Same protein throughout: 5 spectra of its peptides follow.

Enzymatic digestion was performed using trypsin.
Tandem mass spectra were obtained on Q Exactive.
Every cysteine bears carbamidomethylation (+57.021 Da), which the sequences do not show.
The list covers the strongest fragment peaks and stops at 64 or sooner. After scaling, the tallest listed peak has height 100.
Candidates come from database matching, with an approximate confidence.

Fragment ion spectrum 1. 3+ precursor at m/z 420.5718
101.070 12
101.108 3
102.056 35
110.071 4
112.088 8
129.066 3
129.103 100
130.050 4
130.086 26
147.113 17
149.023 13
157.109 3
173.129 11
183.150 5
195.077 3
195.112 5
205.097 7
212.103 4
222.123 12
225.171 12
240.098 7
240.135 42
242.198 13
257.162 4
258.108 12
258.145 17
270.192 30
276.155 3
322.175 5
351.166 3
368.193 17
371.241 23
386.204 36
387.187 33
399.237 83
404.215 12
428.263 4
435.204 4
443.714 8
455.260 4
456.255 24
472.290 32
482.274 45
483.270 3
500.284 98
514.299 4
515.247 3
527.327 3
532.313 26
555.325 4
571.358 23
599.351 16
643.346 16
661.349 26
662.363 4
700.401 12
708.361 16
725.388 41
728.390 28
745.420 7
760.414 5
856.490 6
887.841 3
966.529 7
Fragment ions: 101.070 -> imm Q, 101.108 -> imm K, 102.056 -> imm E, 112.088 -> imm R-NH3, 129.103 -> y1-H2O+, 130.086 -> y1-NH3+, 147.113 -> y1+, 240.098 -> internal QE-H2O, 242.198 -> a2+, 257.162 -> internal KQ, 258.108 -> internal QE, 258.145 -> y2-H2O+, 270.192 -> b2+, 276.155 -> y2+, 322.175 -> y5-H2O++, 371.241 -> a3+, 386.204 -> y3-H2O+, 387.187 -> y3-NH3+, 399.237 -> b3+, 404.215 -> y3+, 472.290 -> a4+, 482.274 -> b4-H2O+, 500.284 -> b4+, 514.299 -> y4-H2O+, 515.247 -> internal EKQE, 532.313 -> y4+, 571.358 -> a5+, 599.351 -> b5+, 643.346 -> y5-H2O+, 661.349 -> y5+, 700.401 -> a6+, 728.390 -> b6+, 760.414 -> y6+, 856.490 -> b7+, 966.529 -> b8-H2O+
Proposed peptides:
1. RLETVEKQEK, almost certain

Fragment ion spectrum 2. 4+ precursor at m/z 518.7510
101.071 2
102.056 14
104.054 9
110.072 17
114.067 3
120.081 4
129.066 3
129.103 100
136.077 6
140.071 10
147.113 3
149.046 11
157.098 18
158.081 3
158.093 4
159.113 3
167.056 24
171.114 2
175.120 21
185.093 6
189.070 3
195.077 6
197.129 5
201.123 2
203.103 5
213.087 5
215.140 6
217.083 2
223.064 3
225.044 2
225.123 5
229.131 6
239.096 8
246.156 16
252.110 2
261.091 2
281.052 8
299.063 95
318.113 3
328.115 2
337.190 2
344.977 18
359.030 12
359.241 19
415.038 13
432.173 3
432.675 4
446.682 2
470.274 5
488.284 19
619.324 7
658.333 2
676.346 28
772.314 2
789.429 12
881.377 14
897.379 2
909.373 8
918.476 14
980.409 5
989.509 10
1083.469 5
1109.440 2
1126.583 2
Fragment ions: 102.056 -> imm E, 104.054 -> imm M, 110.072 -> imm H, 129.103 -> a2+, 157.098 -> b2+, 158.093 -> y1-NH3+, 171.114 -> internal IG, 175.120 -> y1+, 189.070 -> internal GM, 217.083 -> internal TD, 229.131 -> y2-NH3+, 246.156 -> y2+, 252.110 -> internal NH, 261.091 -> internal ME, 318.113 -> internal GME, 359.241 -> y3+, 470.274 -> y4-H2O+, 488.284 -> y4+, 619.324 -> y5+, 658.333 -> y6-H2O+, 676.346 -> y6+, 789.429 -> y7+, 918.476 -> y8+, 989.509 -> y9+, 1083.469 -> b10+
Proposed peptides:
1. GVETDSDKNHAEIGMEIAR, almost certain

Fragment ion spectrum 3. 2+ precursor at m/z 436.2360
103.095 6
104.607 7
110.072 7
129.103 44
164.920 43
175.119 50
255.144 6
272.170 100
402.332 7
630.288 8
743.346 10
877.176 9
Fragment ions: 175.119 -> y1+, 255.144 -> y2-NH3+, 272.170 -> y2+, 630.288 -> y5+
Proposed peptides:
1. KINEDPR, almost certain

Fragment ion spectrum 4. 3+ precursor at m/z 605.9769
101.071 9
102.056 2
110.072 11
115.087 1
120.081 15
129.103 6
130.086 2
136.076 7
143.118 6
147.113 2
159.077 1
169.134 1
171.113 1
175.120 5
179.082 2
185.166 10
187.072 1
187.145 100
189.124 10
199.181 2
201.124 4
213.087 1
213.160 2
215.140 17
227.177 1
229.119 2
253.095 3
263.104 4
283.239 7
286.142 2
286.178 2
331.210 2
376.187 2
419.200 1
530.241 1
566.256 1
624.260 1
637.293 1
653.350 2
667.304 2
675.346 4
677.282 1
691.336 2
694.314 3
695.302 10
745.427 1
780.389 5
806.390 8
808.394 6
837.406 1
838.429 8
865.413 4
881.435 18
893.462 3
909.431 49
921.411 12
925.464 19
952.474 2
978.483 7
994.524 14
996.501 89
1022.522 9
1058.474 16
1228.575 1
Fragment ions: 101.071 -> imm Q, 102.056 -> imm E, 110.072 -> imm H, 120.081 -> imm F, 175.120 -> y1+, 185.166 -> a2+, 213.160 -> b2+, 331.210 -> y3+, 675.346 -> y6+, 806.390 -> y7+, 921.411 -> y8+, 1058.474 -> y9+, 1228.575 -> y11+
Proposed peptides:
1. VLFDLGIHDMSQEGVR, almost certain

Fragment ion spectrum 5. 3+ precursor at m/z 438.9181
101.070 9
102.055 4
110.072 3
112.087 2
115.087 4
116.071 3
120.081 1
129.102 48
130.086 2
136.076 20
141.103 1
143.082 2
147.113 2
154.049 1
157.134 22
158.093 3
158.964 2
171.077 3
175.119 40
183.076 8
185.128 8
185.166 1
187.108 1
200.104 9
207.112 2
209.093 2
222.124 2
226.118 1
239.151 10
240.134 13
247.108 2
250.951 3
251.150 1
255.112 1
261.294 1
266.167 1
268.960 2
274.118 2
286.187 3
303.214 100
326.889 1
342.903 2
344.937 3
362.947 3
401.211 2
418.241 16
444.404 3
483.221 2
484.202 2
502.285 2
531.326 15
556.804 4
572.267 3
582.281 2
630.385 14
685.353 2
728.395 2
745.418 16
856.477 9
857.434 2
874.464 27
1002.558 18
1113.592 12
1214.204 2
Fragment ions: 101.070 -> imm Q, 102.055 -> imm E, 112.087 -> imm R-NH3, 157.134 -> a2+, 158.093 -> y1-NH3+, 175.119 -> y1+, 185.128 -> b2+, 200.104 -> internal AQ, 266.167 -> y4++, 286.187 -> y2-NH3+, 303.214 -> y2+, 401.211 -> y3-NH3+, 418.241 -> y3+, 531.326 -> y4+, 556.804 -> y9-H2O++, 685.353 -> b6+, 728.395 -> y6-NH3+, 745.418 -> y6+, 857.434 -> y7-NH3+, 874.464 -> y7+, 1002.558 -> y8+, 1113.592 -> y9-NH3+
Proposed peptides:
1. LAQKEDVLDKR, almost certain

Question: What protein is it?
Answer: Ribonuclease Y (rny, A0A0B7GVG2, Treponema phagedenis).

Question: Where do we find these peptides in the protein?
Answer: LAQKEDVLDKR (89-99), RLETVEKQEK (99-108), VLFDLGIHDMSQEGVR (297-312), GVETDSDKNHAEIGMEIAR (364-382), KINEDPR (383-389).

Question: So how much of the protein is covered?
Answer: The sequence coverage is 62 of 511 residues, equal to 12%.